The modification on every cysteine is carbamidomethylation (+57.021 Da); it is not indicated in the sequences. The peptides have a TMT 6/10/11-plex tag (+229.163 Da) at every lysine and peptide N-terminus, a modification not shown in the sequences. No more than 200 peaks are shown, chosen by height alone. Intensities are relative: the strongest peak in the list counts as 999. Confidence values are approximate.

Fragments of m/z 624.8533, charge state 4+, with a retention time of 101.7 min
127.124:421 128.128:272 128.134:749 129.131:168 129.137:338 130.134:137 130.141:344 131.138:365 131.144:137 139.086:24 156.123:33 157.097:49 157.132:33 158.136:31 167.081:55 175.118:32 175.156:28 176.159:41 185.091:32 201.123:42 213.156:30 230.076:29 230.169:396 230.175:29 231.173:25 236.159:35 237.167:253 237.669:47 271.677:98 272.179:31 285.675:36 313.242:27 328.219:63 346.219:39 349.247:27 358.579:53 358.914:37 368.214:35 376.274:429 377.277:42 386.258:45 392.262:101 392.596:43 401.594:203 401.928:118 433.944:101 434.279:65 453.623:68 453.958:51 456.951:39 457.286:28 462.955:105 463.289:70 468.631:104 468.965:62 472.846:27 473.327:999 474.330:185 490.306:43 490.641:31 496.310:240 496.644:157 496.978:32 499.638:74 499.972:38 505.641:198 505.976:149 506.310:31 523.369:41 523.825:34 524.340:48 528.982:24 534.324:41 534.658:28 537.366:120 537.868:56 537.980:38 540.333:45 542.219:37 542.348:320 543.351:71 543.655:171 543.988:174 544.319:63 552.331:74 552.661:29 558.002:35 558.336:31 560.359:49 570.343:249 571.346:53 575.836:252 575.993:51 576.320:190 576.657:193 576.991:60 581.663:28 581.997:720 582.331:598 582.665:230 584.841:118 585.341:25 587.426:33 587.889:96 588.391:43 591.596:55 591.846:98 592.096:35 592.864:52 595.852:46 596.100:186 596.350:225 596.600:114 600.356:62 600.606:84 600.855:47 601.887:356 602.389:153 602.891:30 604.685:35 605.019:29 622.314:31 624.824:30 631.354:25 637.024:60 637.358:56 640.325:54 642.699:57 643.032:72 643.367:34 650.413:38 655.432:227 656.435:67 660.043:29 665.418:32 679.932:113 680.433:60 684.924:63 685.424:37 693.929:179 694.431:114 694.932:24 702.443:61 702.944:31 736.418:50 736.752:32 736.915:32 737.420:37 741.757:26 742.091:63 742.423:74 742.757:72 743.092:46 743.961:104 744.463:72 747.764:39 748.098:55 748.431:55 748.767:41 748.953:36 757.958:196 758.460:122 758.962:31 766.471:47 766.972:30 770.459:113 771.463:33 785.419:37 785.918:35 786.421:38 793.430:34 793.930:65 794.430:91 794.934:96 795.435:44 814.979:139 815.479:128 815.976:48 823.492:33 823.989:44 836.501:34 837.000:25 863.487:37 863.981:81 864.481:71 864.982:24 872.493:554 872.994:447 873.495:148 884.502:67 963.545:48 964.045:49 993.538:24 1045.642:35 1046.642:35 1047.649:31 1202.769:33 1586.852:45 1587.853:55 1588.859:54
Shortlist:
1. KKEEPSQNDIS[+79.9663]PK	high
Chemical formula: C95[13C]16H187N22[15N]4O35P
Theoretical neutral mass: 2495.3808 Da
Precursor error: +1.3 ppm
Intensity explained: 66%
From protein: Nucleolar RNA helicase 2 (DDX21, Q9NR30)
Protein's organism: Homo sapiens
Precursor neutral mass: 2495.384 Da
Residues whose order the peaks leave open: none
Peak assignments: 473.327 is y2; 128.134 is tag reporter; 581.997 is b9³⁺; 582.331 is b9³⁺+i; 872.493 is b9²⁺; 872.994 is b9²⁺+i; 376.274 is y1; 127.124 is tag reporter; 230.169 is tag ion; 131.138 is tag reporter; 601.887 is b4²⁺; 130.141 is tag reporter; 129.137 is tag reporter; 542.348 is y3-H3PO4; 128.128 is tag reporter; 237.167 is y2²⁺; 582.665 is b9³⁺+2i; 655.432 is y4-H3PO4; 401.594 is b4³⁺; 505.641 is b7³⁺; 757.958 is b7²⁺; 474.330 is y2+i; 693.929 is b6²⁺; 543.988 is b8³⁺+i; 543.655 is b8³⁺; 129.131 is tag reporter; 602.389 is b4²⁺+i; 505.976 is b7³⁺+i; 873.495 is b9²⁺+2i; 814.979 is b8²⁺; 130.134 is tag reporter; 131.144 is tag reporter; 815.479 is b8²⁺+i; 758.460 is b7²⁺+i; 537.366 is b3²⁺; 401.928 is b4³⁺+i; 694.431 is b6²⁺+i; 770.459 is y5-H3PO4; 462.955 is b6³⁺; 433.944 is b5³⁺; 271.677 is y3-H3PO4²⁺; 600.606 is precursor-H3PO4⁴⁺+i; 863.981 is b9-NH3²⁺; 864.481 is b9-NH3²⁺+i; 543.351 is y3-H3PO4+i; 463.289 is b6³⁺+i; 884.502 is y6-H3PO4; 656.435 is y4-H3PO4+i; 434.279 is b5³⁺+i; 328.219 is y4-H3PO4²⁺; 544.319 is b8³⁺+2i; 684.924 is b6-H2O²⁺; 600.356 is precursor-H3PO4⁴⁺; 537.868 is b3²⁺+i; 167.081 is int PS-H2O; 640.325 is y3; 358.579 is b3³⁺; 157.097 is int PS-CO; 964.045 is b11-H3PO4²⁺+i; 963.545 is b11-H3PO4²⁺; 815.976 is b8²⁺+2i; 600.855 is precursor-H3PO4⁴⁺+2i; 237.669 is y2²⁺+i; 377.277 is y1+i; 650.413 is b5²⁺; 863.487 is b9-H2O²⁺; 542.219 is int PSQND; 685.424 is b6-H2O²⁺+i; 358.914 is b3³⁺+i; 748.953 is b7-H2O²⁺; 771.463 is y5-H3PO4+i; 587.426 is b1; 1202.769 is b4; 185.091 is int PS; 758.962 is b7²⁺+2i; 506.310 is b7³⁺+2i; 272.179 is y3-H3PO4²⁺+i; 622.314 is y3-H2O; 602.891 is b4²⁺+2i; 230.076 is int ND; 472.846 is b2²⁺; 231.173 is tag ion+i; 864.982 is b9-NH3²⁺+2i; 694.932 is b6²⁺+2i

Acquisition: Origin (species): Homo sapiens. The protease here was trypsin. The fragmentation method was HCD, and the measurements were made on Q Exactive Plus.